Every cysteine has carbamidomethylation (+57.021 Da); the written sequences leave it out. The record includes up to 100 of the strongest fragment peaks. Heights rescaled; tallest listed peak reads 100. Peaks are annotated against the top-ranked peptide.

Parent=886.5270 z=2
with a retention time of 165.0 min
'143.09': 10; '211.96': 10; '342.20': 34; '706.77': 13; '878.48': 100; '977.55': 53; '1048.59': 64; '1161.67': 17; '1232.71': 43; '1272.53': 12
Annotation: 342.20 is b3 | 878.48 is y8 | 977.55 is y9 | 1048.59 is y10 | 1161.67 is y11 | 1232.71 is y12
Proposed sequence: ILDVVALAVPVGFVFGR (confidence 90%)
Calculated monoisotopic mass: 1771.0396 Da | Mass error: -0.1 ppm | Backbone bonds with an ion: 6 of 16 | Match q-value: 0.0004 | Neutral mass: 1771.039 Da | Order not shown by the fragments: I1-D3, P10-R17

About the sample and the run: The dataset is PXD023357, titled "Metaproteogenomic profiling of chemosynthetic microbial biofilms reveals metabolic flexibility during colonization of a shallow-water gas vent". For digestion, trypsin was used.